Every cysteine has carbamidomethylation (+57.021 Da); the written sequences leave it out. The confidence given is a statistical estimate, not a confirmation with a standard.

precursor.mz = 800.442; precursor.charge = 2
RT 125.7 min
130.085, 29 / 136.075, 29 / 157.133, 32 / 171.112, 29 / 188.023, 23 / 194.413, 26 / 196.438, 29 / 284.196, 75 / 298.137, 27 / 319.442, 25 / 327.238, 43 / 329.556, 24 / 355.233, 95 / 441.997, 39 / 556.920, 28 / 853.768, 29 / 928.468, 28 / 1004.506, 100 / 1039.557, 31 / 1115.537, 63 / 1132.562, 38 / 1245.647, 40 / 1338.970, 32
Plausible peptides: {"LGLAIQEINQMIEK": 0.90}
Modifications: none
Monoisotopic mass: 1598.8702 Da
Matched intensity: 56%
Bond coverage: 5 of 13
Neutral mass: 1598.869 Da
Residues whose order the peaks leave open: L1-G2, E7-K14
Peak annotations: 1004.506 (y8), 355.233 (b4), 284.196 (b3), 1115.537 (y9-NH3), 327.238 (a4), 1245.647 (y10), 1132.562 (y9), 130.085 (y1-NH3), 171.112 (b2)

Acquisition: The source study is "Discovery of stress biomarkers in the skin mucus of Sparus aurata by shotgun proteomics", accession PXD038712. The sample derives from Sparus aurata. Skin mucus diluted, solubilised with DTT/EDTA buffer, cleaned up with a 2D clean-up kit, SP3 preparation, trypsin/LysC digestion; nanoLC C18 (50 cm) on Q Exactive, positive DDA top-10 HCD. Conditions of this sample: material: skin mucus; treatment: hypoxia. Digestion protease: trypsin. Recorded on Q Exactive.